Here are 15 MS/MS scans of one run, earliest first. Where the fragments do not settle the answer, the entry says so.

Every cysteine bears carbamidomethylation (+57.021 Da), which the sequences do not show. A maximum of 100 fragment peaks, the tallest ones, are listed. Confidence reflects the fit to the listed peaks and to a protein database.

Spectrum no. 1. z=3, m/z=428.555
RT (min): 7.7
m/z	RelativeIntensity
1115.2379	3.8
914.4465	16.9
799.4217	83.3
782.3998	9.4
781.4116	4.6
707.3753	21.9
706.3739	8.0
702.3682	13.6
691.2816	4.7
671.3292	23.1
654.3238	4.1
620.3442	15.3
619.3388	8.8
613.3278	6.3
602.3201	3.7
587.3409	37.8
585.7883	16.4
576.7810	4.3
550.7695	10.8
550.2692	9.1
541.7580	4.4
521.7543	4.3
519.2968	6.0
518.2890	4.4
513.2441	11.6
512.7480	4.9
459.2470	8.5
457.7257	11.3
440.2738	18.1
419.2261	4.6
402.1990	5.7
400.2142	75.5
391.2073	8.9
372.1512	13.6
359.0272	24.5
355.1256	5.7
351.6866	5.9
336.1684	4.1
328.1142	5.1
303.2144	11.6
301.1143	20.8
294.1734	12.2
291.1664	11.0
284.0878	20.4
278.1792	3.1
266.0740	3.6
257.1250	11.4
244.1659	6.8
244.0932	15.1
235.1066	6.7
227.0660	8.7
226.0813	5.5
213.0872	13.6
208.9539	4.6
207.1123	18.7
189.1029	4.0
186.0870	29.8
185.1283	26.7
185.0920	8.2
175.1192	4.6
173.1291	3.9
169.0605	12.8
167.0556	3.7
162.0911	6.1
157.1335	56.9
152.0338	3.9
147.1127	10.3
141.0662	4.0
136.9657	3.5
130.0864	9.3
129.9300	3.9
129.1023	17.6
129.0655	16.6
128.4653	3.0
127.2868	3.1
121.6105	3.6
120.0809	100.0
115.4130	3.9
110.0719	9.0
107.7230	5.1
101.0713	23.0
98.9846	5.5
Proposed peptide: LAGQDPDFHRK
Confidence: 50%
Competing matches: IAGQDPDFHRK 50%
The I/L forms fit the peaks equally well.
Fragment assignments for the leading candidate: 147.1127 -> y1, 303.2144 -> y2, 440.2738 -> y3, 587.3409 -> y4, 294.1734 -> y4^2, 702.3682 -> y5, 351.6866 -> y5^2, 799.4217 -> y6, 400.2142 -> y6^2, 914.4465 -> y7, 457.7257 -> y7^2, 521.7543 -> y8^2, 550.2692 -> y9^2, 585.7883 -> y10^2, 185.1283 -> b2, 129.1023 -> y1-18, 130.0864 -> y1-17, 781.4116 -> y6-18, 782.3998 -> y6-17, 391.2073 -> y6-18^2, 512.7480 -> y8-18^2, 513.2441 -> y8-17^2, 541.7580 -> y9-17^2, 576.7810 -> y10-18^2, 157.1335 -> a2, 129.0655 -> internal-AG, 185.0920 -> internal-DP-28, 186.0870 -> internal-GQ, 213.0872 -> internal-DP, 244.0932 -> internal-QD, 257.1250 -> internal-AGQ, 301.1143 -> internal-GQD, 328.1142 -> internal-DPD, 372.1512 -> internal-AGQD, 101.0713 -> immonium Q, 110.0719 -> immonium H, 120.0809 -> immonium F, 550.7695 -> y9^2 iso1
Another precursor seems to contribute: FSTVQGSK, 2+, precursor 427.22. Ions: 235.1066 -> b2, 291.1664 -> y3, 419.2261 -> y4, 518.2890 -> y5, 619.3388 -> y6, 706.3739 -> y7

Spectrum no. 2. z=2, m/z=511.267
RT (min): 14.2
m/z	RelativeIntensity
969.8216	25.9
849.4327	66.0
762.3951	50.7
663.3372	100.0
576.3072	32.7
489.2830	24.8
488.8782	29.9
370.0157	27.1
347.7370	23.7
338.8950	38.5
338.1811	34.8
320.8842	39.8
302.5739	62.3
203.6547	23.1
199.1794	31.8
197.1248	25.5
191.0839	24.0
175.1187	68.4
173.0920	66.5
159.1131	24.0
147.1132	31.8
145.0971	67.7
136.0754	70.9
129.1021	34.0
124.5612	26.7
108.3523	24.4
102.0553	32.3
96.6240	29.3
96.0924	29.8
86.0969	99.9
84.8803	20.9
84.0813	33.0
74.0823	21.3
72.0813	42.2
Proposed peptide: TASVSSGLSGR
Confidence: 99%
Intensity explained: 41%
Fragment assignments: 175.1187 -> y1, 489.2830 -> y5, 576.3072 -> y6, 663.3372 -> y7, 849.4327 -> y9, 173.0920 -> b2, 145.0971 -> a2, 72.0813 -> immonium V, 86.0969 -> immonium L/I

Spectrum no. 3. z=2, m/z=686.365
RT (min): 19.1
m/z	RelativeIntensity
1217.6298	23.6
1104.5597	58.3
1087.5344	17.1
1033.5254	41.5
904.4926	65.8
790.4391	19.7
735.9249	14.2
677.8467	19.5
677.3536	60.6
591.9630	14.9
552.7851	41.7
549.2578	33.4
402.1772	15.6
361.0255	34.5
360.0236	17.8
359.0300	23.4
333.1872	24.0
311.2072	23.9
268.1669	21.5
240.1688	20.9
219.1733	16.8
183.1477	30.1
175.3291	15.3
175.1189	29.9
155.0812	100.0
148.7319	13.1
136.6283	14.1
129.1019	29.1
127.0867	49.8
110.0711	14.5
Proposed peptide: GPIAENIKSEASR
Confidence: 99%
Intensity explained: 67%
Fragment assignments: 175.1189 -> y1, 333.1872 -> y3, 549.2578 -> y5, 677.3536 -> y6, 790.4391 -> y7, 904.4926 -> y8, 1033.5254 -> y9, 1104.5597 -> y10, 552.7851 -> y10^2, 155.0812 -> b2, 268.1669 -> b3, 1087.5344 -> y10-17, 127.0867 -> a2, 240.1688 -> a3, 677.8467 -> parent-17^2

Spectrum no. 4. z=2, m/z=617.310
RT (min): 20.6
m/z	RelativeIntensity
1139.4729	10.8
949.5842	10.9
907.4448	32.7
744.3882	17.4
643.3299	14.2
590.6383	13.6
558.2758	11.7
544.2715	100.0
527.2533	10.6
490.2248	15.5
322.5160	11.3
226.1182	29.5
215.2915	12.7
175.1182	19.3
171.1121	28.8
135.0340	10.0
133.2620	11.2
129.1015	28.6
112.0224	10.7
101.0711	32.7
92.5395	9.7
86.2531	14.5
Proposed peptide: TPQYTVPANDK
Confidence: 90%
Intensity explained: 71%
Fragment assignments: 544.2715 -> y5, 643.3299 -> y6, 744.3882 -> y7, 907.4448 -> y8, 490.2248 -> b4, 129.1015 -> y1-18, 527.2533 -> y5-17, 558.2758 -> y10-17^2, 171.1121 -> a2, 226.1182 -> internal-PQ, 101.0711 -> immonium Q

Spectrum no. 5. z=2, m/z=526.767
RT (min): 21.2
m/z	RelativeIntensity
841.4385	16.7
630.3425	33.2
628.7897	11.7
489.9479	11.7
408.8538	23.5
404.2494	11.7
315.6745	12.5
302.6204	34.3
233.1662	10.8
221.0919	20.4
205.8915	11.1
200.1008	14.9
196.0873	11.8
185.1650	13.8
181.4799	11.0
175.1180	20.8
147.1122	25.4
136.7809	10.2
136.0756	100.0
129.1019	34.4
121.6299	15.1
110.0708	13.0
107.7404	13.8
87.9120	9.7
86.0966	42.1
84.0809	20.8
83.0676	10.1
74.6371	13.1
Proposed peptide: YGTTPESLGK
Confidence: 90%
Intensity explained: 52%
Fragment assignments: 147.1122 -> y1, 404.2494 -> y4, 630.3425 -> y6, 315.6745 -> y6^2, 221.0919 -> b2, 129.1019 -> y1-18, 84.0809 -> immonium K-17, 86.0966 -> immonium L/I, 136.0756 -> immonium Y

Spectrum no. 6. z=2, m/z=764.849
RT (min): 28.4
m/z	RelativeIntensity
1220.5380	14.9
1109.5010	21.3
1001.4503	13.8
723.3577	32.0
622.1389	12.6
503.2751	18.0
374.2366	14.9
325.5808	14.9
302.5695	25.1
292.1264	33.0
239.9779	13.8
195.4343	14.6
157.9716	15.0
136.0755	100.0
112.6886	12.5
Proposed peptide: AGYQEQEGYENLK
Confidence: 90%
Intensity explained: 66%
Fragment assignments: 374.2366 -> y3, 503.2751 -> y4, 723.3577 -> y6, 1109.5010 -> y9, 292.1264 -> b3, 1220.5380 -> y10-17, 136.0755 -> immonium Y

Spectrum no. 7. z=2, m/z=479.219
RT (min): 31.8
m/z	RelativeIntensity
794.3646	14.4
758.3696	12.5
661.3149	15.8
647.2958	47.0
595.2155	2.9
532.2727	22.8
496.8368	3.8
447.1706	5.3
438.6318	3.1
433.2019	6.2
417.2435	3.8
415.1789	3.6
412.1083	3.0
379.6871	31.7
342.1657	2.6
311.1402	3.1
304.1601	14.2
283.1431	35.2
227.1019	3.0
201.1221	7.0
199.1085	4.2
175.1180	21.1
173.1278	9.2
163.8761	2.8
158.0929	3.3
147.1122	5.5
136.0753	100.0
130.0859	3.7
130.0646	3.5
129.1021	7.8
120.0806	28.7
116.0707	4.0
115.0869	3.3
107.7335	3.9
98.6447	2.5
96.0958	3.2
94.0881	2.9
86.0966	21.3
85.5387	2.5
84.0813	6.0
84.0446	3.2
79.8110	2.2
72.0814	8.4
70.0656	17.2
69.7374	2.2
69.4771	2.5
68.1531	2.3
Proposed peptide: YFDVEER
Confidence: 99%
Intensity explained: 59%
Fragment assignments: 175.1180 -> y1, 304.1601 -> y2, 433.2019 -> y3, 532.2727 -> y4, 647.2958 -> y5, 794.3646 -> y6, 311.1402 -> b2, 158.0929 -> y1-17, 283.1431 -> a2, 72.0814 -> immonium V, 84.0446 -> immonium E-18, 120.0806 -> immonium F, 136.0753 -> immonium Y

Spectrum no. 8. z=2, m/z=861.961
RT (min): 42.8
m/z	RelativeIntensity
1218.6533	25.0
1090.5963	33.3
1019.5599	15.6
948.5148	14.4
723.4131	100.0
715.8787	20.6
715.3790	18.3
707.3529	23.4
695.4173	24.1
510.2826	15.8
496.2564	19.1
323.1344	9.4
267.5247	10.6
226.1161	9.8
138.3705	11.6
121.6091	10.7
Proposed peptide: RPAIDAVPQAAQQTVSA
Confidence: 90%
Intensity explained: 77%
Fragment assignments: 723.4131 -> b7, 948.5148 -> b9, 1019.5599 -> b10, 510.2826 -> b10^2, 1090.5963 -> b11, 1218.6533 -> b12, 715.3790 -> b14-18^2, 695.4173 -> a7, 226.1161 -> internal-PQ, 715.8787 -> b14-18^2 iso1

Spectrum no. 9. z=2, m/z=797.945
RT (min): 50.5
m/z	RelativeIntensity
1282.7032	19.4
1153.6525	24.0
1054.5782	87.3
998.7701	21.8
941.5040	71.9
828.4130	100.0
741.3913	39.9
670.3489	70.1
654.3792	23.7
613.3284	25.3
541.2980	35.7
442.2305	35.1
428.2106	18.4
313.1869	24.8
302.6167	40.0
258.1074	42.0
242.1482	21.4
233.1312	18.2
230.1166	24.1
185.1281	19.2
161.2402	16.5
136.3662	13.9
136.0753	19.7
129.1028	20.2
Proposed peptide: ALQEVILSAGPQGSPK
Confidence: 99%
Intensity explained: 79%
Fragment assignments: 613.3284 -> y6, 670.3489 -> y7, 741.3913 -> y8, 828.4130 -> y9, 941.5040 -> y10, 1054.5782 -> y11, 1153.6525 -> y12, 1282.7032 -> y13, 185.1281 -> b2, 313.1869 -> b3, 442.2305 -> b4, 541.2980 -> b5, 654.3792 -> b6, 129.1028 -> y1-18, 242.1482 -> internal-LQ, 258.1074 -> internal-QE

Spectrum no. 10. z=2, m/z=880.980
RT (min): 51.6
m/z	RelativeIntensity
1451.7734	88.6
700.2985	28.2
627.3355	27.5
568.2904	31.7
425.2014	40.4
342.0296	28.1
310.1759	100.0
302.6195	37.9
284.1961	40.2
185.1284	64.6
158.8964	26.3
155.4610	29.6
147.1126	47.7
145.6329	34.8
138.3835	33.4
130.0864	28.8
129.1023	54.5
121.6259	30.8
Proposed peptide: ALVINDGGRELVVDYK
Confidence: 90%
Intensity explained: 60%
Fragment assignments: 147.1126 -> y1, 310.1759 -> y2, 425.2014 -> y3, 185.1284 -> b2, 284.1961 -> b3, 1451.7734 -> b14, 129.1023 -> y1-18, 130.0864 -> y1-17

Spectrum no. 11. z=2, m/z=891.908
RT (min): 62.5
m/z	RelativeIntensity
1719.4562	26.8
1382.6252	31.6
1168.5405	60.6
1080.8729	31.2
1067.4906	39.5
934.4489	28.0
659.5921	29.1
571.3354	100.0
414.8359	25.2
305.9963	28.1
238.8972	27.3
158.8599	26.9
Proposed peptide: ASNQDVTSFM[Oxidation]DPWIR
Confidence: 90%
Intensity explained: 51%
Fragment assignments: 571.3354 -> y4, 1067.4906 -> y8, 1168.5405 -> y9, 1382.6252 -> y11

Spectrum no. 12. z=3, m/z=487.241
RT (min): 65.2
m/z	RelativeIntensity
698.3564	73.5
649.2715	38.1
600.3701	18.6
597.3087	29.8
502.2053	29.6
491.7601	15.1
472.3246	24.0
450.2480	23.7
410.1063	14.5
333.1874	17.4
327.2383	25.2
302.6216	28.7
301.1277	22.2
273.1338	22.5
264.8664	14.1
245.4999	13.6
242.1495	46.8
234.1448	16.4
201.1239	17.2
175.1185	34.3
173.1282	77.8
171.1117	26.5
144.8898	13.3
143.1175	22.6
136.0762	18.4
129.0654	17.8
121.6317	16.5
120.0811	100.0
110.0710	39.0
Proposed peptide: HYSNFLTFFQR
Confidence: 99%
Intensity explained: 50%
Fragment assignments: 175.1185 -> y1, 450.2480 -> y3, 597.3087 -> y4, 698.3564 -> y5, 301.1277 -> b2, 502.2053 -> b4, 649.2715 -> b5, 273.1338 -> a2, 110.0710 -> immonium H, 120.0811 -> immonium F, 136.0762 -> immonium Y

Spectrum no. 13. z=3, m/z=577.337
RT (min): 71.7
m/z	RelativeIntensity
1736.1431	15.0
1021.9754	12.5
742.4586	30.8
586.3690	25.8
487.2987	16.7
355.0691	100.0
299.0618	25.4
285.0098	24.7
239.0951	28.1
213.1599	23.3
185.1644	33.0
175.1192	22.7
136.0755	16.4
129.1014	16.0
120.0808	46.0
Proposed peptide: LVIVGGGSGTFGVVQAIR
Confidence: 90%
Intensity explained: 45%
Fragment assignments: 175.1192 -> y1, 487.2987 -> y4, 586.3690 -> y5, 742.4586 -> y7, 213.1599 -> b2, 185.1644 -> a2, 120.0808 -> immonium F

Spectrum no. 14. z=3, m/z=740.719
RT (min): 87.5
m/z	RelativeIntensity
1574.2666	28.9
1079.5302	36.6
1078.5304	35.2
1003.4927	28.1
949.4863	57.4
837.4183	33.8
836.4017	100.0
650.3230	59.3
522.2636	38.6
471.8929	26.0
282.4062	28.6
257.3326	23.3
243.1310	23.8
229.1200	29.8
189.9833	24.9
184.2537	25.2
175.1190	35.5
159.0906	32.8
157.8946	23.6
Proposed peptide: FQQLNVAVELELWQEAFR
Confidence: 90%
Intensity explained: 61%
Fragment assignments: 175.1190 -> y1, 522.2636 -> y4, 650.3230 -> y5, 836.4017 -> y6, 949.4863 -> y7, 1078.5304 -> y8, 243.1310 -> internal-EL, 159.0906 -> immonium W, 1079.5302 -> y8 iso1

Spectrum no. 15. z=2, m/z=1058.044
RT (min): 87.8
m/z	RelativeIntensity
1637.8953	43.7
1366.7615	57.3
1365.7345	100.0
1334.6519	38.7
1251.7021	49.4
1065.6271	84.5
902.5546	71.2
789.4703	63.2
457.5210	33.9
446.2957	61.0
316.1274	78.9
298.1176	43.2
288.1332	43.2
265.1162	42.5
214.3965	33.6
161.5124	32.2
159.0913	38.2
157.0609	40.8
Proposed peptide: EWYTGLNWYITELSIVK
Confidence: 90%
Intensity explained: 71%
Fragment assignments: 446.2957 -> y4, 789.4703 -> y7, 902.5546 -> y8, 1065.6271 -> y9, 1251.7021 -> y10, 1365.7345 -> y11, 316.1274 -> b2, 298.1176 -> b2-18, 288.1332 -> a2, 265.1162 -> internal-YT, 159.0913 -> immonium W

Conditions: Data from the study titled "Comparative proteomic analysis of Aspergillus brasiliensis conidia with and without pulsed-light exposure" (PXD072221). The analysed material came from Aspergillus brasiliensis CBS 101740. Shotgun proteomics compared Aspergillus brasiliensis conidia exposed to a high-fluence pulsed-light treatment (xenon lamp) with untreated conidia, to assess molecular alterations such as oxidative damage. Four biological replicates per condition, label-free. Proteins briefly migrated in SDS-PAGE, excised as a single band, cysteines alkylated, trypsin digested; label-free LC-MS/MS on a Q Exactive HF. Experimental condition: strain: CBS 101740; material: conidia; treatment: untreated control; dose: 0 J/cm2. Protein cleavage by trypsin. Data acquired on Q Exactive HF.